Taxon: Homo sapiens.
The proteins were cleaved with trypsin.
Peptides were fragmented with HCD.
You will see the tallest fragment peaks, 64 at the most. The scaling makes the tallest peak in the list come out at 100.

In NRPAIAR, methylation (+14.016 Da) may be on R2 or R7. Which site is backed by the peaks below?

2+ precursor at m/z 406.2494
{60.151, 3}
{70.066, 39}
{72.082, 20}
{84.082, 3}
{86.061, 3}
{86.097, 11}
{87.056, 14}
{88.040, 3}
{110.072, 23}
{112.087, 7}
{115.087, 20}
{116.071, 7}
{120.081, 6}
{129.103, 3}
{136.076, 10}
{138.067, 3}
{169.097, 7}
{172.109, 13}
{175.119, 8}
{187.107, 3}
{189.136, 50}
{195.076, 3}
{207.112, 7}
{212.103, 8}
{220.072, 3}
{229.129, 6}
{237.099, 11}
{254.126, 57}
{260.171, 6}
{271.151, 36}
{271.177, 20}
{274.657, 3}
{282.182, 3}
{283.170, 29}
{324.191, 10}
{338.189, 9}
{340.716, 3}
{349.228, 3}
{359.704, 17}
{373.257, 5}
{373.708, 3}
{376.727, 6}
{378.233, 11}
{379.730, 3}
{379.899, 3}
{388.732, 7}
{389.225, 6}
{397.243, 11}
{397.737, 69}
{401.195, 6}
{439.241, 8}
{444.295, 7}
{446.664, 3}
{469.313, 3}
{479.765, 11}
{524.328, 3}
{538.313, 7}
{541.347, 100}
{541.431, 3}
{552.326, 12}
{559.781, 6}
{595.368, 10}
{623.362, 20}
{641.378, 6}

site: R7 | peptide: NRPAIAR[Methyl]. Placement on R7 fits y1 at 189.136, b2 at 271.151 and y5 at 541.347; placement on R2 does not.

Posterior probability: 0.99
Explained peaks:
70.066	imm P
86.097	imm L/I
87.056	a1
112.087	imm R-17
169.097	int PA
172.109	y1-17
189.136	y1
254.126	b2-17
260.171	y2
271.151	b2
271.177	y5^2+
282.182	int PAI
340.716	y6-17^2+
349.228	y6^2+
373.257	y3
397.243	precursor-18^2+
397.737	precursor-17^2+
439.241	b4
444.295	y4
524.328	y5-17
541.347	y5
552.326	b5
595.368	a6
623.362	b6